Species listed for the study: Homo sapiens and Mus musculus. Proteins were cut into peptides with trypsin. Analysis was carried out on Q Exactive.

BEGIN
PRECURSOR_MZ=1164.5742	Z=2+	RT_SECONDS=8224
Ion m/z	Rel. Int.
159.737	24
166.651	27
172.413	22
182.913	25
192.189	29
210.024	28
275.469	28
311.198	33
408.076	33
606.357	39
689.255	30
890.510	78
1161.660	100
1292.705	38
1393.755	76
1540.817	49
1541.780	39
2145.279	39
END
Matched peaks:
y_5	606.357
y_9	890.510
y_12 +GTI	1161.660
y_13 +M	1292.705
y_14 +T	1393.755
y_15 +F	1540.817
Candidate peptides:
#1 IVDDC(cam)GGAFTMGTIGGGIFQAIK 0.90
Modifications: carbamidomethylation on C5
Chemical formula: C102H162N26O32S2
Theoretical neutral mass: 2327.1290 Da
Precursor error: +2.1 ppm
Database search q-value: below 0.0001
Measured neutral mass: 2327.134 Da
Residues whose order the peaks leave open: I1-A8, G12-I14, G15-I18, F19-K23